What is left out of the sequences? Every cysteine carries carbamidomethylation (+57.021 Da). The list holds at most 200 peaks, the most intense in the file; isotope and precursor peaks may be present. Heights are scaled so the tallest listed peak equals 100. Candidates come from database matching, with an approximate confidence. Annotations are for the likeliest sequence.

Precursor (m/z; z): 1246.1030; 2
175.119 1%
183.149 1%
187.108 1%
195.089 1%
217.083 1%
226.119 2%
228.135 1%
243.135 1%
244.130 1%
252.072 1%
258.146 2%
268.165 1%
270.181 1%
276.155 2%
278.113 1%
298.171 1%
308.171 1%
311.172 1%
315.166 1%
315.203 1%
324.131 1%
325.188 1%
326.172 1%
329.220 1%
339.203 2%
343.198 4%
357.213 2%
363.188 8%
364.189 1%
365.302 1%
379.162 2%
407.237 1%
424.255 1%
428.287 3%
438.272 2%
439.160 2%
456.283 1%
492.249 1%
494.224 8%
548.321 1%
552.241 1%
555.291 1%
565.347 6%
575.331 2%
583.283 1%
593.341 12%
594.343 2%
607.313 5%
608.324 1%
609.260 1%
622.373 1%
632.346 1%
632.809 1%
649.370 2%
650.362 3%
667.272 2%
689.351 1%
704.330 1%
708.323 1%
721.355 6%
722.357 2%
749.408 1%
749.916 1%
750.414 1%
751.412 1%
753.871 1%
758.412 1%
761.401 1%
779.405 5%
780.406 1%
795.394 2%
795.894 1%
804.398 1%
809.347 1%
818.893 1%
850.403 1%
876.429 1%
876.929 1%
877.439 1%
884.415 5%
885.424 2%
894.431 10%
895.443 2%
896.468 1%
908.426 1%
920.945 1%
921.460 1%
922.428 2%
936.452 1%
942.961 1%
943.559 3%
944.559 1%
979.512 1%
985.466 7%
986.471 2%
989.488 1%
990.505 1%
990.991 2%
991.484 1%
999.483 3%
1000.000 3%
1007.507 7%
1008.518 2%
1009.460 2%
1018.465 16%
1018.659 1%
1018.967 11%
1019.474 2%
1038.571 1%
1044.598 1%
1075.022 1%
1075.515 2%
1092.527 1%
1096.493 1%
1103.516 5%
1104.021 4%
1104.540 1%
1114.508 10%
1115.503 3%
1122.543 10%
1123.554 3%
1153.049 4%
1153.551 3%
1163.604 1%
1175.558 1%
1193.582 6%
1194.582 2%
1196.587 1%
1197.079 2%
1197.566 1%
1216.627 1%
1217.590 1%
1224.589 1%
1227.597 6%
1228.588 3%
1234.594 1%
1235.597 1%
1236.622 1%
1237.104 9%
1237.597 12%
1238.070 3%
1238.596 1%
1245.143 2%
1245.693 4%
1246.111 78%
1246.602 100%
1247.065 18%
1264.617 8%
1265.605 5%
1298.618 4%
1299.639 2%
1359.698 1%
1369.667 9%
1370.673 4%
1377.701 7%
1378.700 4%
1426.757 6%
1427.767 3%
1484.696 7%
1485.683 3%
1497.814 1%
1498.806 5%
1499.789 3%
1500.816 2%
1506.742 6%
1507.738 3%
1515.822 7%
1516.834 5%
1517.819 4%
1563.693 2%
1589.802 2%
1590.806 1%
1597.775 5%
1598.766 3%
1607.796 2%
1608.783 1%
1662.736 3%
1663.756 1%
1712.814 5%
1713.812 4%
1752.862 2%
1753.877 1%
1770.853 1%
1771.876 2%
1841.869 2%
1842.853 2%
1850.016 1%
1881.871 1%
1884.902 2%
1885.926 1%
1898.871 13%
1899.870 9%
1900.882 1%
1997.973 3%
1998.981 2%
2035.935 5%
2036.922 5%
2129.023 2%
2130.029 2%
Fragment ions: {"187.108": "b2", "195.089": "internal HG", "217.083": "internal SE", "226.119": "internal SVG-H2O", "228.135": "internal NL", "243.135": "internal IE", "244.130": "internal SVG", "258.146": "y2-H2O", "268.165": "b3-H2O", "270.181": "internal VGI", "276.155": "y2", "278.113": "internal YN", "308.171": "internal GIH", "315.203": "a4", "324.131": "internal HGE", "325.188": "b4-H2O", "343.198": "b4", "357.213": "internal SVGI", "363.188": "y3", "364.189": "y3 isotope", "379.162": "internal TYN", "407.237": "internal VGIH", "428.287": "a5", "438.272": "b5-H2O", "439.160": "internal HGED", "456.283": "b5", "492.249": "internal TYNL", "494.224": "y4", "565.347": "a6", "575.331": "b6-H2O", "593.341": "b6", "594.343": "b6 isotope", "607.313": "y5", "632.346": "b7-H2O", "632.809": "b13 2+", "650.362": "b7", "689.351": "b14 2+", "704.330": "y6-NH3", "721.355": "y6", "722.357": "y6 isotope", "751.412": "a8", "753.871": "b15 2+", "761.401": "b8-H2O", "779.405": "b8", "780.406": "b8 isotope", "795.394": "b16-H2O 2+", "795.894": "b16-H2O 2+ isotope", "804.398": "b16 2+", "876.429": "b9-H2O", "877.439": "b9-H2O isotope", "884.415": "y7", "885.424": "y7 isotope", "894.431": "b9", "942.961": "b18 2+", "985.466": "y8", "986.471": "y8 isotope", "990.991": "b19-NH3 2+", "991.484": "b19-NH3 2+ isotope", "999.483": "b19 2+", "1007.507": "b10", "1008.518": "b10 isotope", "1009.460": "y18-H2O 2+", "1018.465": "y18 2+", "1018.967": "y18 2+ isotope", "1019.474": "y18 2+ 2nd isotope", "1075.022": "y19 2+", "1075.515": "y19 2+ isotope", "1096.493": "y9-H2O", "1103.516": "y20 2+", "1104.021": "y20 2+ isotope", "1104.540": "b11-H2O", "1114.508": "y9", "1115.503": "y9 isotope", "1122.543": "b11", "1123.554": "b11 isotope", "1153.049": "y21 2+", "1153.551": "y21 2+ isotope", "1175.558": "b12-H2O", "1193.582": "b12", "1194.582": "b12 isotope", "1227.597": "y10", "1236.622": "a13", "1237.104": "prec-H2O 2+", "1237.597": "prec-H2O 2+ isotope", "1246.111": "prec 2+", "1246.602": "prec 2+ isotope", "1264.617": "b13", "1298.618": "y11", "1359.698": "b14-H2O", "1369.667": "y12", "1370.673": "y12 isotope", "1377.701": "b14", "1378.700": "b14 isotope", "1484.696": "y13", "1506.742": "b15", "1507.738": "b15 isotope", "1597.775": "y14", "1598.766": "y14 isotope", "1607.796": "b16", "1712.814": "y15", "1713.812": "y15 isotope", "1752.862": "b17-H2O", "1753.877": "b17-H2O isotope", "1770.853": "b17", "1841.869": "y16", "1884.902": "b18", "1898.871": "y17", "1899.870": "y17 isotope", "1900.882": "y17 2nd isotope", "1997.973": "b19", "1998.981": "b19 isotope", "2035.935": "y18", "2036.922": "y18 isotope", "2129.023": "b20", "2130.029": "b20 isotope"}
Possible sequences: {"VSVGIHGEDIDAAIETYNLMSEK": 0.98}
Mods: none
Share of listed intensity explained: 80%
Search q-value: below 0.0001
From protein: Ribonucleoside-diphosphate reductase (NEMVEDRAFT_v1g158066, A7RFW8)
Residues: 184-206
Organism: Nematostella vectensis
Residues whose order the peaks leave open: V1-S2, E22-K23

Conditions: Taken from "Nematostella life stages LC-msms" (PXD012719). Taxonomy: Nematostella vectensis. Peptides were produced with trypsin as the protease. Spectra were acquired by HCD fragmentation; the instrument was Q Exactive.